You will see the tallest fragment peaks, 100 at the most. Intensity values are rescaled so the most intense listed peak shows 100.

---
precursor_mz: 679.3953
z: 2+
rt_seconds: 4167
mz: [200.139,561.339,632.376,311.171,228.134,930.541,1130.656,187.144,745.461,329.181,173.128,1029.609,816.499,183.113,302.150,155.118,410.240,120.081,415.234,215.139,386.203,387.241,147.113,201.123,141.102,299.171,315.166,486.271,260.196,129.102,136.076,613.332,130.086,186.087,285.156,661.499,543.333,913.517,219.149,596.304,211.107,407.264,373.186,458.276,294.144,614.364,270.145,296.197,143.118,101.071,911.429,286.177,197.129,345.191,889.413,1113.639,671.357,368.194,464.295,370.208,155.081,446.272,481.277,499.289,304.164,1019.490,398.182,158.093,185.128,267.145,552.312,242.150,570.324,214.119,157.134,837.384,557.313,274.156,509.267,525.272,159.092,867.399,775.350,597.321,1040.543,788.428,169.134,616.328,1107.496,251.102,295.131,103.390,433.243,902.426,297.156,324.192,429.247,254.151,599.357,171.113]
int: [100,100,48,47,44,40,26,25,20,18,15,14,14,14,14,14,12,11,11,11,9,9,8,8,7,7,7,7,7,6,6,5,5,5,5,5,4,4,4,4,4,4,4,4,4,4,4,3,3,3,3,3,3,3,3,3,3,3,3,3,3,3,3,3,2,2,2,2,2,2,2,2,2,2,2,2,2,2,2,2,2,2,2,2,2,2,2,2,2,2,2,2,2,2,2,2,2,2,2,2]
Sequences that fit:
1) NITVNAIAPGFIK (prob. 99%)
Mods: none; Error: -0.4 ppm; Matched intensity: 81%; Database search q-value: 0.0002; Protein: 3-oxoacyl-[acyl-carrier-protein] reductase (PBR_1472, D8DTI8); Protein positions: 175-187; Residues the ladder does not order: N1-I2, P9-G10
Fragment annotation:
a2: 200.139
y5: 561.339
y6: 632.376
b3-H2O: 311.171
b2: 228.134
y9: 930.541
y11: 1130.656
internal IT-CO: 187.144
y7: 745.461
b3: 329.181
internal TV-CO: 173.128
y10: 1029.609
y8: 816.499
internal TV-H2O: 183.113
internal PGF: 302.150
b4-H2O: 410.240
immonium F: 120.081
internal PGFI: 415.234
internal IT: 215.139
internal TVNA: 386.203
y1: 147.113
internal TV: 201.123
internal NAI: 299.171
internal TVN: 315.166
y2: 260.196
y1-H2O: 129.102
b6: 613.332
y1-NH3: 130.086
internal NA: 186.087
internal VNA: 285.156
y9-NH3: 913.517
b6-NH3: 596.304
b2-NH3: 211.107
y3: 407.264
internal APGF: 373.186
internal IT-H2O: 197.129
y11-NH3: 1113.639
internal NAIA: 370.208
internal PG: 155.081
internal NA-CO: 158.093
internal AI: 185.128
internal VN: 214.119
internal AI-CO: 157.134
y11-NH3 2+: 557.313
internal TVN-H2O: 297.156

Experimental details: Biological source: Segatella baroniae B14. Experimental condition: strain: B14; material: cells; medium: M2-B. The digestion used trypsin. How were the spectra acquired? On Q Exactive HF, using HCD.